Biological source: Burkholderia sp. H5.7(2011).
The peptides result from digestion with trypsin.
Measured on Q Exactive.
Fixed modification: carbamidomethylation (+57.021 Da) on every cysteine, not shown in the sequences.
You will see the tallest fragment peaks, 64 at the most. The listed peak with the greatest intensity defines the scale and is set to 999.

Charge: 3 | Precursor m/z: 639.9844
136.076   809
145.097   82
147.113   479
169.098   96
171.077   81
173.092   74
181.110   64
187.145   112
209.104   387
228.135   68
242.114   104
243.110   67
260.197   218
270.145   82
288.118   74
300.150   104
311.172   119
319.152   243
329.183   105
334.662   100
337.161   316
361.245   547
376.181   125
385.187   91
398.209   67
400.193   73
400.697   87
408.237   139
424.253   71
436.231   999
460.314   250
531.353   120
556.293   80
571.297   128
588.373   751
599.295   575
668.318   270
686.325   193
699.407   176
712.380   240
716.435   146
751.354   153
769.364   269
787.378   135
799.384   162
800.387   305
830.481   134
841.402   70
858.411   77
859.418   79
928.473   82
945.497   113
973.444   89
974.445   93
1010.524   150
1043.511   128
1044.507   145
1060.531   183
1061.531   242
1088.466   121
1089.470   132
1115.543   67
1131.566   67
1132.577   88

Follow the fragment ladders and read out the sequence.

The precursor m/z of 639.9844 at charge 3+ translates to a neutral mass of 1916.931 Da.

y-ion ladder, read starting at the C-terminus, from H2O plus a proton (19.018):
y1 147.113: +128.095 = K
y2 260.197: +113.084 = L/I
y3 361.245: +101.048 = T
y4 460.314: +99.069 = V
y5 531.353: +71.039 = A
y6 588.373: +57.020 = G
y7 716.435: +128.062 = Q
y8 830.481: +114.046 = N
y9 945.497: +115.016 = D
y10 1060.531: +115.034 = D
y11 1131.566: +71.035 = A
Last y ion to MH+: 786.37 = a gap that this step does not resolve

b series (read from the N-terminus; start 1.007, a proton):
b2 209.104: +208.097 = a gap that may be A + H (this step gives no order)
b3 337.161: +128.057 = Q
b4 436.231: +99.070 = V
b5 599.295: +163.064 = Y
b6 686.325: +87.030 = S
b7 787.378: +101.053 = T
b8 858.411: +71.033 = A
b9 973.444: +115.033 = D
b10 1088.466: +115.022 = D

From these steps alone: <gap 208.097>QVYSTADDNQGAVTLK. Read L as L or I.

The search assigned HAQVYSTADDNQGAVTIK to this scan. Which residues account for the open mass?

The gap of 208.097 is HA, calculated 208.096.
Calculated mass 1916.923 Da; observed 1916.931 Da.

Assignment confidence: almost certain
Assignments:
136.08  imm Y
145.10  internal-TA-CO
147.11  y1
173.09  internal-TA
181.11  a2
209.10  b2
228.14  internal-QV
243.11  internal-NQ
260.20  y2
288.12  internal-TAD
300.15  b5 2+
319.15  b3-H2O
329.18  internal-GAVT
334.66  b6-H2O 2+
337.16  b3
361.25  y3
385.19  b7-H2O 2+
408.24  a4
436.23  b4
460.31  y4
531.35  y5
571.30  a5
588.37  y6
599.30  b5
668.32  b6-H2O
686.33  b6
699.41  y7-NH3
716.44  y7
769.36  b7-H2O
787.38  b7
830.48  y8
858.41  b8
859.42  b8 M+1
928.47  y9-NH3
945.50  y9
973.44  b9
974.45  b9 M+1
1043.51  y10-NH3
1044.51  y10-NH3 M+1
1060.53  y10
1061.53  y10 M+1
1088.47  b10
1089.47  b10 M+1
1131.57  y11
1132.58  y11 M+1